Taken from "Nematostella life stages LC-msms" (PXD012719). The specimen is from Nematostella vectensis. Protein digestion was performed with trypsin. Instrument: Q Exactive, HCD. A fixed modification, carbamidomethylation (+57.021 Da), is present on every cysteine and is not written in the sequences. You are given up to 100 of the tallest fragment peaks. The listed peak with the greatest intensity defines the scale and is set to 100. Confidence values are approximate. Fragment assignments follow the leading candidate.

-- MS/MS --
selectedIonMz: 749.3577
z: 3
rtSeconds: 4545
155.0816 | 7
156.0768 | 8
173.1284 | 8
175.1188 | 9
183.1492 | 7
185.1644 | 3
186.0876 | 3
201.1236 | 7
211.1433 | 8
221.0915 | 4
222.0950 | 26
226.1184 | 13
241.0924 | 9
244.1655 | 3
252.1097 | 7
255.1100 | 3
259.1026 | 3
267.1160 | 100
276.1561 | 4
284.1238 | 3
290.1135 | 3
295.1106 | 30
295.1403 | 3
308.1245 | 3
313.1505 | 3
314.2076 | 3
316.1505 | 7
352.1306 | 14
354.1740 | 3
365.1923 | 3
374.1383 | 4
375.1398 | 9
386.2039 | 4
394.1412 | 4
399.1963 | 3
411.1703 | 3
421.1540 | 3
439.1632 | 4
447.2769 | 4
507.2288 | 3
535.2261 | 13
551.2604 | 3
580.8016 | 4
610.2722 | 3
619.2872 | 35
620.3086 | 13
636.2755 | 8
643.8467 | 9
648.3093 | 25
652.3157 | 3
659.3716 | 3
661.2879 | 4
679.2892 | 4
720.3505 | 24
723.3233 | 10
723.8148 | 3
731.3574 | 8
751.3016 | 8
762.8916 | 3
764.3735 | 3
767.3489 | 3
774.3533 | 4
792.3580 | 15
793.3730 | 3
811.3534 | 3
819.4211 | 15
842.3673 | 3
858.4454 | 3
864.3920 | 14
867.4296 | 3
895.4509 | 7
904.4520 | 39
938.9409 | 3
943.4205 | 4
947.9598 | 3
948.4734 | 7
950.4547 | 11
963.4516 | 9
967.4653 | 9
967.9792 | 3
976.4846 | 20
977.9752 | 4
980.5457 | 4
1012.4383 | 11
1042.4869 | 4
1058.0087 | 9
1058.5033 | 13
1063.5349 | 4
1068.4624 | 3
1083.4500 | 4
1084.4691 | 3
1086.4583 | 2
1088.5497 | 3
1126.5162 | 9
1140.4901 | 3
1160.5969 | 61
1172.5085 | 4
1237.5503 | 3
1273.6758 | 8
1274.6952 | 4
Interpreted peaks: {"276.1561": "y2 +EK", "720.3505": "y6", "819.4211": "y7 +V", "950.4547": "y8 +M", "1063.5349": "y9 +L", "1160.5969": "y10 +P", "580.8016": "y10^2+", "1273.6758": "y11 +L", "762.8916": "y14^2+ +GGH", "904.4520": "y17^2+ +PGE", "947.9598": "y18^2+ +S", "976.4846": "y19^2+ +G", "1058.0087": "y20^2+ +Y", "295.1106": "b2 +MY", "352.1306": "b3 +G", "439.1632": "b4 +S", "1086.4583": "b11", "386.2039": "y3-H2O", "895.4509": "y17-H2O^2+", "967.4653": "y19-H2O^2+", "421.1540": "b4-H2O", "1068.4624": "b11-H2O", "267.1160": "a2", "411.1703": "a4", "155.0816": "int. PG", "173.1284": "int. VT-CO", "183.1492": "int. LP-CO", "201.1236": "int. VT", "211.1433": "int. LP", "221.0915": "int. YG", "252.1097": "int. GGH", "284.1238": "int. PGE", "290.1135": "int. YGS-H2O", "308.1245": "int. YGS", "365.1923": "int. GGHL", "535.2261": "int. PGEGGH", "1058.5033": "y20^2+ iso1"}
Top candidate: MYGSPGEGGHLPLMVTSQQEK (near certain, 99%)
Molecular formula: C96H152N26O32S2
Backbone bonds with an ion: 12 of 20
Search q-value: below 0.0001
Source protein: Tudor domain-containing protein (NEMVEDRAFT_v1g246510, A7SP53)
Location: 591-611
Species: Nematostella vectensis
Precursor neutral mass: 2245.051 Da
Stretches of unproven order: P5-E7, G8-H10, T16-Q19, E20-K21